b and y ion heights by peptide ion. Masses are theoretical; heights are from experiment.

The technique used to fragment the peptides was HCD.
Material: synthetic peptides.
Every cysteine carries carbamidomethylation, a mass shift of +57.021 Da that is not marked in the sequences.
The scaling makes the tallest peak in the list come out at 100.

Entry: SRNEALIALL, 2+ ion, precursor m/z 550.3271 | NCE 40
132.10 9 y1
244.14 2 b2
245.19 16 y2
279.64 4 b5++
316.22 1 y3
336.18 4 b6++
358.18 1 b3
392.72 1 b7++
487.23 8 b4
558.26 25 b5
671.35 100 b6
784.43 56 b7
855.47 67 b8
968.55 5 b9

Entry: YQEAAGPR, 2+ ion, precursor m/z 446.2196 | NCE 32
175.12 39 y1
272.17 15 y2
292.13 17 b2
329.19 13 y3
400.23 14 y4
471.27 35 y5
600.31 100 y6
728.37 16 y7

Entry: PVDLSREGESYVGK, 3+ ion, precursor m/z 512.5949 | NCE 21
147.11 3 y1
197.13 16 b2
204.13 4 y2
312.16 4 b3
425.24 1 b4
492.24 2 b9++
512.27 92 b5
535.76 1 b10++
556.27 6 y10++
612.81 9 y11++
617.29 2 b11++
666.83 2 b12++
670.33 100 y12++
695.34 1 b13++
719.86 25 y13++

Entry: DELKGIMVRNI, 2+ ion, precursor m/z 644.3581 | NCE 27
132.10 3 y1
245.08 38 b2
246.14 1 y2
358.16 14 b3
402.25 8 y3
465.78 42 y8++
486.26 5 b4
501.31 8 y4
521.79 7 b9++
522.32 47 y9++
543.28 8 b5
578.81 8 b10++
586.84 17 y10++
632.35 26 y5
656.36 11 b6
745.44 10 y6
787.40 3 b7
802.46 100 y7
886.47 3 b8
930.56 18 y8
1043.64 3 y9

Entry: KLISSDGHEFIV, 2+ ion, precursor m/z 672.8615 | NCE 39
118.09 9 y1
231.17 14 y2
242.19 35 b2
355.27 24 b3
419.72 100 b8++
442.30 3 b4
484.25 86 b9++
557.78 9 b10++
644.36 11 b6
701.38 38 b7
838.44 22 b8
967.48 15 b9
1103.54 4 y10
1114.55 4 b10

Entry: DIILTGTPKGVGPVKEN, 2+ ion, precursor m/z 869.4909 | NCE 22
229.12 18 b2
262.10 4 y2
342.20 44 b3
390.20 23 y3
455.29 16 b4
556.33 18 b5
586.32 8 y5
591.83 3 y12++
613.36 3 b6
642.35 16 y13++
643.34 19 y6
698.89 31 y14++
714.40 15 b7
738.94 5 b15++
742.41 4 y7
755.44 30 y15++
799.43 11 y8
803.46 100 b16++
811.98 11 y16++
1024.58 27 y10
1095.64 12 b11
1125.63 4 y11
1152.66 5 b12
1182.65 18 y12
1283.70 17 y13
1348.78 8 b14
1396.78 4 y14

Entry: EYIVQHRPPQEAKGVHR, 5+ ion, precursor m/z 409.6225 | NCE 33
156.59 12 y2++
175.12 54 y1
234.64 8 y4++
298.68 14 y5++
312.18 35 y2
334.20 20 y6++
411.25 12 y3
425.57 15 y11+++
468.27 78 y4
471.26 100 y12+++
511.28 10 y9++
513.95 12 y13+++
526.28 8 b13+++
546.97 17 y14+++
559.81 25 y10++
596.36 20 y5
637.86 23 y11++
667.40 14 y6
706.39 39 y12++
770.42 9 y13++
796.44 11 y7

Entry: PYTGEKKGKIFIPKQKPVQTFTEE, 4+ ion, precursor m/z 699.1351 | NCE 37
148.06 100 y1
261.12 55 b2
277.10 11 y2
362.17 17 b3
378.15 12 y3
419.19 4 b4
454.93 6 b12+++
548.24 8 b5
551.82 25 b10++
625.35 20 b11++
676.33 9 b6
681.89 47 b12++
804.43 12 b7
858.50 7 b15++
1084.63 9 b19++
1249.69 9 b11
1362.78 15 b12

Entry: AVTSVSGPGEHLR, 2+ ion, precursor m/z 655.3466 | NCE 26
171.11 15 b2
175.12 6 y1
272.16 9 b3
288.20 4 y2
359.19 10 b4
383.20 2 y7++
425.26 6 y3
426.72 6 y8++
458.26 6 b5
476.25 5 y9++
519.77 13 y10++
545.29 5 b6
554.30 2 y4
570.29 57 y11++
602.31 2 b7
619.83 3 y12++
708.38 23 y6
765.40 38 y7
852.43 100 y8
951.50 15 y9
1022.49 2 b11
1038.53 17 y10
1135.57 3 b12
1139.58 19 y11

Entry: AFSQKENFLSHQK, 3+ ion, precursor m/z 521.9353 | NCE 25
147.11 1 y1
219.11 10 b2
250.13 1 y4++
275.17 2 y2
306.14 1 b3
306.68 2 y5++
380.21 1 y6++
403.20 1 b7++
412.23 2 y3
437.23 1 y7++
476.73 2 b8++
499.26 12 y4
501.75 1 y8++
533.27 1 b9++
565.80 5 y9++
576.79 1 b10++
612.35 8 y5
629.83 4 y10++
645.32 1 b11++
673.35 100 y11++
691.34 1 b6
709.35 1 b12++
746.88 10 y12++
759.41 2 y6
805.38 4 b7
873.46 1 y7
952.45 5 b8
1002.50 2 y8
1130.60 1 y9

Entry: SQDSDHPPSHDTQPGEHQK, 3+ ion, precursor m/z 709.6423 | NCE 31
216.10 36 b2
412.23 6 y3
602.24 31 b11++
652.76 16 b12++
670.24 30 b6
695.35 100 y6
716.79 33 b13++
729.34 93 y13++
797.87 26 y14++
858.35 7 b16++
898.90 26 y16++
924.45 19 y8
926.88 7 b17++
956.41 64 y17++
1039.48 8 y9
1457.68 7 y13

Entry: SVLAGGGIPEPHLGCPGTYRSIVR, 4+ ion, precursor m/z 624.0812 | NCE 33
175.12 9 y1
187.11 42 b2
300.19 22 b3
371.23 3 b4
505.93 7 y13+++
524.80 2 y9++
538.28 44 y14+++
581.30 2 y15+++
604.81 2 y10++
613.65 48 y16+++
633.32 20 y11++
655.38 2 b8
670.35 3 y18+++
689.36 5 y19+++
689.87 16 y12++
708.37 17 y20+++
732.04 6 y21+++
758.40 5 y13++
769.74 2 y22+++
806.92 55 y14++
871.44 6 y15++
919.97 100 y16++
1062.04 3 y20++

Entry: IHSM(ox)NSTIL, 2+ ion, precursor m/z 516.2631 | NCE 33
132.10 99 y1
245.19 48 y2
251.15 33 b2
300.13 15 b5++
338.18 10 b3
343.65 14 b6++
394.17 3 b7++
485.22 17 b4
599.26 100 b5
686.29 23 b6
787.34 72 b7
900.42 23 b8